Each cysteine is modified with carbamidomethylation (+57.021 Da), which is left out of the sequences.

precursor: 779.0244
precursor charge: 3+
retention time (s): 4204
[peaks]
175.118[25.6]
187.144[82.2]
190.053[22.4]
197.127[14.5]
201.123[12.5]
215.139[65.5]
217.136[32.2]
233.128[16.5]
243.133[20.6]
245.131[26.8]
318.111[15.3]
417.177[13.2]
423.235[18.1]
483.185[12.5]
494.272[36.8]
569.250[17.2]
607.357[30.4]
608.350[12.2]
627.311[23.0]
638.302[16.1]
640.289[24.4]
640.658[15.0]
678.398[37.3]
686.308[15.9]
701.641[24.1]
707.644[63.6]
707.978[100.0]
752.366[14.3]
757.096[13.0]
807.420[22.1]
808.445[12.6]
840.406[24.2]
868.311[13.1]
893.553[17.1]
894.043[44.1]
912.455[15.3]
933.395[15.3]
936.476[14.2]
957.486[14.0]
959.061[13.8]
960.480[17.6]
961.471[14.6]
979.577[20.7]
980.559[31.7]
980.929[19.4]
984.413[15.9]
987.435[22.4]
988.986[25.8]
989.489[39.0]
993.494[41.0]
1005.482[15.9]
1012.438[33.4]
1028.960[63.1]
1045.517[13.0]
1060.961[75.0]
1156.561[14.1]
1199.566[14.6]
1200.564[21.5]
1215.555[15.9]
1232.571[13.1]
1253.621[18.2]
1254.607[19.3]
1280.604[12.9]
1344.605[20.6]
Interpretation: ITPGTGGM(+15.99)EAEPYGEEALAFTR plus a sodium ion in place of a proton (+21.982 Da), site not determined, high; ITP(+15.99)GTGGMEAEPYGEEALAFTR plus a sodium ion in place of a proton (+21.982 Da), site not determined, very low
The peaks do not settle the modification site.
Precursor neutral mass: 2334.051 Da
Assignments under the best match:
- 175.12: y1
- 187.14: a2
- 197.13: b2-H2O
- 215.14: b2
- 423.24: y3
- 483.19: int(AE(+21.98)PY)
- 494.27: y4
- 607.36: y5
- 627.31: y11(2+)
- 678.40: y6
- 707.64: y20(3+)
- 707.98: y20(3+) isotope
- 933.40: y17(2+)
- 936.48: y8
- 993.49: y9
- 1012.44: y19(2+)
- 1028.96: y20-CH4SO(2+)
- 1060.96: y20(2+)
- 1156.56: y10
- 1253.62: y11

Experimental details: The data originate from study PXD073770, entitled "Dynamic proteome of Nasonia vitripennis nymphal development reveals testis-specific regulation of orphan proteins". The sample derives from Nasonia vitripennis. The proteins underwent trypsin digestion. Data were collected on Q Exactive HF.